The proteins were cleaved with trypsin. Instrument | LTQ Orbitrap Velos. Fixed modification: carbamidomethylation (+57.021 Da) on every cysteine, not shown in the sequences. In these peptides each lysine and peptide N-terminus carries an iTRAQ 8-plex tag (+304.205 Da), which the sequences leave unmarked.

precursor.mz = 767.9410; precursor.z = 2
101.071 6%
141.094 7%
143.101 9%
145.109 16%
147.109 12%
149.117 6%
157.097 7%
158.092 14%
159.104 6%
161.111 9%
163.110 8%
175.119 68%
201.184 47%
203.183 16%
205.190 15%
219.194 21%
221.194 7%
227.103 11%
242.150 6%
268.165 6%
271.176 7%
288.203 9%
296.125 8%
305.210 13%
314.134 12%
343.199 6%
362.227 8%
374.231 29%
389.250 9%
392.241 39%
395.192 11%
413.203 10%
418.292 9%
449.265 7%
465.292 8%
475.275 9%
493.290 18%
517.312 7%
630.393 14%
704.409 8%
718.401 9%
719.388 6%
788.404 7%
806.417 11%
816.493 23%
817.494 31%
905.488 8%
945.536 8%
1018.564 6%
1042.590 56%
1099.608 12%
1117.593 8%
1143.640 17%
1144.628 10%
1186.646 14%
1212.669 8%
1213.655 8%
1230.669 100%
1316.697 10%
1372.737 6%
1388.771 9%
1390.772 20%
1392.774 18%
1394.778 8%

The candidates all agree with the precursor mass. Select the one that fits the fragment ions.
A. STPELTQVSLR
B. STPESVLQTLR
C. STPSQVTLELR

Option: B; peptide: STPESVLQTLR. The matched b and y ions number 9 for A, 15 for B and 7 for C.

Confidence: very strong
Peak annotations: y1 at 175.12, y9 at 1042.59, b1 at 392.24, y7 at 816.49, b2 at 493.29, y10 at 1143.64, y1-NH3 at 158.09, y5 at 630.39, tag ion at 305.21, internal-PES at 314.13, internal-PE at 227.10, b5 at 806.42, internal-PESV at 413.20, y2 at 288.20, y3 at 389.25, y8 at 945.54, b6 at 905.49, internal-PES-H2O at 296.13, y2-NH3 at 271.18, y4 at 517.31, b5-H2O at 788.40, internal-LQ at 242.15, internal-LQT at 343.20, imm Q at 101.07, b7 at 1018.56, b4 at 719.39